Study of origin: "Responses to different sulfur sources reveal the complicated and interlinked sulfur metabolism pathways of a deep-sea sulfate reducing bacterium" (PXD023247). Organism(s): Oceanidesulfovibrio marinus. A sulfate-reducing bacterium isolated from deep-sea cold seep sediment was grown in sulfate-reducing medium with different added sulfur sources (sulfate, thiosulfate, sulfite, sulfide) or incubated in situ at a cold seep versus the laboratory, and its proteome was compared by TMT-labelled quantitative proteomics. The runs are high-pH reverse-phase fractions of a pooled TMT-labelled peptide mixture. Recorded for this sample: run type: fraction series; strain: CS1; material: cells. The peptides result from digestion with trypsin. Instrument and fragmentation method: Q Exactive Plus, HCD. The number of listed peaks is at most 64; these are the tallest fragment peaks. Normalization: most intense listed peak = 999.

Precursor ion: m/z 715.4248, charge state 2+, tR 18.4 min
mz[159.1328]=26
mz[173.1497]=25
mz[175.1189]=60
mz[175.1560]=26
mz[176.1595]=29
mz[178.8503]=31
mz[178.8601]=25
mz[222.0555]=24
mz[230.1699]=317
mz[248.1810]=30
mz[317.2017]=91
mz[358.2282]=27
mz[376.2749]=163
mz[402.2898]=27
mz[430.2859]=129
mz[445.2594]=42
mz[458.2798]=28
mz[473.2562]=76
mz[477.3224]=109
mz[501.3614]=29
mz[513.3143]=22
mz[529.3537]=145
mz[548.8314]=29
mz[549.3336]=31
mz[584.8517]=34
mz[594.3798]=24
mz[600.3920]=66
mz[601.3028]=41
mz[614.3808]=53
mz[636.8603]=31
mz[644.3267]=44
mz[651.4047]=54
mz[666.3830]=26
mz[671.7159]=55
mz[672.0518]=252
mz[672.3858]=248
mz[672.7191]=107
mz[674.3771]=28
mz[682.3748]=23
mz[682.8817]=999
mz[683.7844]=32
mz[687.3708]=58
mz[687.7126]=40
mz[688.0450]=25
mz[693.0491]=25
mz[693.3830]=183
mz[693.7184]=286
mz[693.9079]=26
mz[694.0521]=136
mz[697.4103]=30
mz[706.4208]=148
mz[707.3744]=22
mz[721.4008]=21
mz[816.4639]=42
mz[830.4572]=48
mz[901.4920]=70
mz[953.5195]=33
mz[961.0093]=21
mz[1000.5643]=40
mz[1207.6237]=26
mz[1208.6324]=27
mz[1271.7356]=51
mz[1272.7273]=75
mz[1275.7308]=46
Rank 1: (tmt)-SLVADTHTK(tmt)
Posterior probability: 0.99
Calculated mass: 1428.8342 Da; Mass error: +0.6 ppm; Bond coverage: 7 of 8; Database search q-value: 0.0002; Protein match: Phosphoribosylformylglycinamidine cyclo-ligase (purM, A0A6P1ZDC3); Protein positions: 27-35; Organism: Oceanidesulfovibrio marinus; Residues the ladder does not order: D5-T6
Peak assignments:
230.1699 → whole tag
317.2017 → b1
376.2749 → y1
402.2898 → a2
430.2859 → b2
477.3224 → y2
501.3614 → a3
529.3537 → b3
600.3920 → b4
614.3808 → y3
697.4103 → b5-H2O
706.4208 → precursor-H2O^2+
816.4639 → b6
830.4572 → y5
901.4920 → y6
953.5195 → b7
1000.5643 → y7